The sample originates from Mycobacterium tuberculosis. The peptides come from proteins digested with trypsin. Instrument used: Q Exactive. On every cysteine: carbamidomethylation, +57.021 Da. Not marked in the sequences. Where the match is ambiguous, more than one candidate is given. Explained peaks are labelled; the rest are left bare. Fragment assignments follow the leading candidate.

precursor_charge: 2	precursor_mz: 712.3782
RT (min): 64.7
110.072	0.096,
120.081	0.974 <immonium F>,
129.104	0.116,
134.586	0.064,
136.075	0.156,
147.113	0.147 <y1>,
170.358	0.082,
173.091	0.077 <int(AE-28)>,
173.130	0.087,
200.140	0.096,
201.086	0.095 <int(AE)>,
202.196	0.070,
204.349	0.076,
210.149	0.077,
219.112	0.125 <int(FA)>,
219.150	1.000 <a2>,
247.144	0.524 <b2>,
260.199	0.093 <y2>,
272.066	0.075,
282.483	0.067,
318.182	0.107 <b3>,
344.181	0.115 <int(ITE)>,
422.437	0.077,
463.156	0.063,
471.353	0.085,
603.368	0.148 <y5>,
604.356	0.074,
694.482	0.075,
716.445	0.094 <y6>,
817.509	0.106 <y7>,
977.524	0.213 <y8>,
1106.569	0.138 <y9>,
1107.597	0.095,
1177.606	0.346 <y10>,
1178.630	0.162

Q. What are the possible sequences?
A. VFAECTITELLK (prob. 0.99)

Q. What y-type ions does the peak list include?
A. y1, y2, y5, y6, y7, y8, y9 and y10.

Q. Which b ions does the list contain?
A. b2 and b3.

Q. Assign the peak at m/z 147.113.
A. The identity of the m/z 147.113 peak is y1: the last residue (K), charge 1+.

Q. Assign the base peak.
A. That's a2 at m/z 219.150, in other words the first 2 residues (VF), charge 1+, minus CO.